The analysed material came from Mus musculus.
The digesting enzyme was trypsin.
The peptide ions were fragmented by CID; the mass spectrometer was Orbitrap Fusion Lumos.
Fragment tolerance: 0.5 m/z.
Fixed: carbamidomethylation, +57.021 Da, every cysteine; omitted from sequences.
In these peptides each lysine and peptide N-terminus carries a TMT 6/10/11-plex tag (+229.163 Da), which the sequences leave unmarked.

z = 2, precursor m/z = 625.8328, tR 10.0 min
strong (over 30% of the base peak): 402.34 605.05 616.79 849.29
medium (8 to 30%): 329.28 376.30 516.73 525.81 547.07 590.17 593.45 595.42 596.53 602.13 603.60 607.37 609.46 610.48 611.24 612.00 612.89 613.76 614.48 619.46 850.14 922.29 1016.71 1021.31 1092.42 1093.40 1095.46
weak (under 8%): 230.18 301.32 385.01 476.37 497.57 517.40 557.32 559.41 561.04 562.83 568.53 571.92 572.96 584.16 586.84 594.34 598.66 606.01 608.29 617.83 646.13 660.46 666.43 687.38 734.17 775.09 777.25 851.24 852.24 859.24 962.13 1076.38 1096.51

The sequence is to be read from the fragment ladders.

The precursor ion at m/z 625.8328 carries charge 2+, so its neutral mass is 1249.651 Da.

y series, C-terminal residue first, counted from water plus a proton (19.018):
y 402.34: +383.32 = residues left unassigned
y 646.13: +243.79 = a gap that fits D + E, or F + P, or L/I + M, or M(+15.99) + P (order open)
y 922.29: +276.16 = a gap that fits E + F, or E + M(+15.99), or L/I + Y (order open)
From the end of the y ladder to the whole peptide (MH+): 328.37 = V with the terminal +229.16

b ions, from the N-terminus, starting at a proton (1.007):
b1 329.28: +328.27 = V with the terminal +229.16
b2 476.37: +147.09 = F
b3 605.05: +128.68 = E
b4 734.17: +129.12 = E
b5 849.29: +115.12 = D
b 1076.38: +227.09 = a gap that fits A + R, or L/I + N, or Q + V (order open)
Gap between the last b ion and the whole peptide (MH+, less water): 156.27 = R

These singly charged ions give only part of the sequence: VFEED(227.09 Da)R.

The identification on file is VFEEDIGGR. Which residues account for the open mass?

227.09 Da is IGG, whose residues add up to 227.127.
Its calculated mass is 1249.651 Da, and the precursor gives 1249.651.

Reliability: 0.99
Fragment assignments:
a1: 301.32
b1: 329.28
y4-NH3: 385.01
y4: 402.34
b2: 476.37
b3: 605.05
b3 M+1: 606.01
p-H2O(2+): 616.79
y6: 646.13
b4: 734.17
b5: 849.29
b5 M+1: 850.14
y8: 922.29
b8: 1076.38